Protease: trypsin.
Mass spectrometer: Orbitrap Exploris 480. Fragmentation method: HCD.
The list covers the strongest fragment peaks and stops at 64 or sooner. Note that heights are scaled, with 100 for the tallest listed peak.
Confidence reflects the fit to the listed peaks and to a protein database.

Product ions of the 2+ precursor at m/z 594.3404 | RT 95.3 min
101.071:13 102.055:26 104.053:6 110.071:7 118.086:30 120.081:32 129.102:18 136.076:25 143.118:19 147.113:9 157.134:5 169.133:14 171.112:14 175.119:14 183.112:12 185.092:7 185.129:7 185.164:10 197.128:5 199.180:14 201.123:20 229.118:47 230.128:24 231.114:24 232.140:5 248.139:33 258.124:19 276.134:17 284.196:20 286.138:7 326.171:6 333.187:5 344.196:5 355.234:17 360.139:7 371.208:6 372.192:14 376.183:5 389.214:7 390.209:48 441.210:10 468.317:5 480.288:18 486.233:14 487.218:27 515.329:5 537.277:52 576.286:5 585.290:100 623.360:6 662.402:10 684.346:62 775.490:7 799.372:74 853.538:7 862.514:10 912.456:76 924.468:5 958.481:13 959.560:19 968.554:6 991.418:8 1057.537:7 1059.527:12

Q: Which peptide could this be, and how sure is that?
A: {"EVPSLFLINR": "98%"}

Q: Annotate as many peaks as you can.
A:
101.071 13 unknown
102.055 26 a1
104.053 6 unknown
110.071 7 unknown
118.086 30 unknown
120.081 32 immonium F
129.102 18 unknown
136.076 25 unknown
143.118 19 unknown
147.113 9 unknown
157.134 5 unknown
169.133 14 unknown
171.112 14 unknown
175.119 14 y1
183.112 12 unknown
185.092 7 unknown
185.129 7 unknown
185.164 10 unknown
197.128 5 unknown
199.180 14 unknown
201.123 20 a2
229.118 47 b2
230.128 24 unknown
231.114 24 unknown
232.140 5 unknown
248.139 33 unknown
258.124 19 unknown
276.134 17 unknown
284.196 20 unknown
286.138 7 unknown
326.171 6 b3
333.187 5 unknown
344.196 5 unknown
355.234 17 unknown
360.139 7 unknown
371.208 6 unknown
372.192 14 unknown
376.183 5 unknown
389.214 7 unknown
390.209 48 unknown
441.210 10 unknown
468.317 5 unknown
480.288 18 y8++
486.233 14 unknown
487.218 27 unknown
515.329 5 y4
537.277 52 unknown
576.286 5 unknown
585.290 100 unknown
623.360 6 unknown
662.402 10 y5
684.346 62 unknown
775.490 7 y6
799.372 74 unknown
853.538 7 unknown
862.514 10 y7
912.456 76 unknown
924.468 5 unknown
958.481 13 unknown
959.560 19 y8
968.554 6 unknown
991.418 8 unknown
1057.537 7 unknown
1059.527 12 unknown
Looks chimeric with: QFLDFFGTGR [z=2] - y2 232.14 | b2 276.13 | y3 333.19 | y4 390.21 | y5 537.28 | y6 684.35 | y7 799.37 | y8 912.46 | y9 1059.53